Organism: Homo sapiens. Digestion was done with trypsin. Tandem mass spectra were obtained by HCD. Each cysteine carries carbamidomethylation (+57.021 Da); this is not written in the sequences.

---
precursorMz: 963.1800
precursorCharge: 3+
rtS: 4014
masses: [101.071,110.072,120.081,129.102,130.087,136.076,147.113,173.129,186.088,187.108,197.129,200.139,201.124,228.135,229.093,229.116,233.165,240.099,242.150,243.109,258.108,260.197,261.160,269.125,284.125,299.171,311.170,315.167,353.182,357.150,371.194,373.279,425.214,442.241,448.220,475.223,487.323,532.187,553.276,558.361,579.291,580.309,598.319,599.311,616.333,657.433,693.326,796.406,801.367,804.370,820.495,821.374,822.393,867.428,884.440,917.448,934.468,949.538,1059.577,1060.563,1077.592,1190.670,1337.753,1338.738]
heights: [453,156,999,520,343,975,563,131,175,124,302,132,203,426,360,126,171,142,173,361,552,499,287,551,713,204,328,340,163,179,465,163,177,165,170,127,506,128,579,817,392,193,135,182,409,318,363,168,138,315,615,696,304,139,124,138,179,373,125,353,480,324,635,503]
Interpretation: ISTSLNPGNPVNN(deam)QIFLQEYVANLLK
Conf.: 35%
Also possible: ISTSLNPGNPVN(deam)NQIFLQEYVANLLK 25%; ISTSLNPGNPVNNQ(deam)IFLQEYVANLLK 20%; ISTSLNPGNPVNNQIFLQEYVANLLK at M+1 10%
Protein: Exportin-1 (XPO1, O14980)
Position in protein: 958-983
Neutral mass: 2886.518 Da
Peaks accounted for for the first candidate: immonium Q at 101.071; immonium F at 120.081; y1-H2O at 129.102; y1-NH3 at 130.087; immonium Y at 136.076; y1 at 147.113; a2 at 173.129; AN internal at 186.088; PV internal at 197.129; LN-CO internal at 200.139; b2 at 201.124; LN internal at 228.135; IF-CO internal at 233.165; QE-H2O internal at 240.099; QI internal at 242.150; QE internal at 258.108; y2 at 260.197; IF internal at 261.160; NPG internal at 269.125; ANL internal at 299.171; NPV internal at 311.170; SLN internal at 315.167; b4-H2O at 371.194; y3 at 373.279; NPVN internal at 425.214; YVAN internal at 448.220; y4 at 487.323; y5 at 558.361; PGNPVN internal at 579.291; b6-H2O at 598.319; b6-NH3 at 599.311; b6 at 616.333; y6 at 657.433; y7 at 820.495; b9-NH3 at 867.428; b9 at 884.440; y8 at 949.538; y18++ at 1059.577; y9-NH3 at 1060.563; y9 at 1077.592; y10 at 1190.670; y11 at 1337.753